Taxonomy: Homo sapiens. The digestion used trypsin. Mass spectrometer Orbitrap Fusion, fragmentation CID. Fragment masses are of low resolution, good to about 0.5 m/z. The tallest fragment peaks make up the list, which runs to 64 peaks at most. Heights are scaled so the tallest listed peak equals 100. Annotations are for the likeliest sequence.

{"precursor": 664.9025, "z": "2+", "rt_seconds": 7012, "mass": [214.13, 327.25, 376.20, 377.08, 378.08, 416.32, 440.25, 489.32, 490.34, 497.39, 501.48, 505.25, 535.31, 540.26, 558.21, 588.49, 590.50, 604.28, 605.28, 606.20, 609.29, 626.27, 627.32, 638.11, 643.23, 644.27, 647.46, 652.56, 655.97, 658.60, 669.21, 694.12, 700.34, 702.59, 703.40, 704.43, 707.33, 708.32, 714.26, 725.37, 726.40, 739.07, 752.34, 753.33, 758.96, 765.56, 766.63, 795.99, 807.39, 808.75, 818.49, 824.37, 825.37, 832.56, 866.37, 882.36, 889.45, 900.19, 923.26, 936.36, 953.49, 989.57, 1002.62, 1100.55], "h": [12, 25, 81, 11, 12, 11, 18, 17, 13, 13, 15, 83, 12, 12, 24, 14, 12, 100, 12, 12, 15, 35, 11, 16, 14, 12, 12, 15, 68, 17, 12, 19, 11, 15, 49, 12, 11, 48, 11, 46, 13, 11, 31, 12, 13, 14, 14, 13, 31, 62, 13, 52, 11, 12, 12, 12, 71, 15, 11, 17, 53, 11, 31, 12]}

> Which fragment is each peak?
214.13,b2
327.25,b3
376.20,y1
377.08,y1 13C
440.25,b4
497.39,b5
505.25,y2
604.28,y3
605.28,y3 13C
609.29,b6-NH3
626.27,b6
627.32,b6 13C
655.97,p-H2O^2+
703.40,y4
704.43,y4 13C
707.33,b7-H2O
708.32,b7-NH3
725.37,b7
726.40,b7 13C
807.39,b8-NH3
824.37,b8
825.37,b8 13C
832.56,y5
889.45,y6
936.36,b9-NH3
953.49,b9
1002.62,y7

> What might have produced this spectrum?
1. VNILGEVVEK[+229.1629], 99%

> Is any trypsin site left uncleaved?
Count: 0.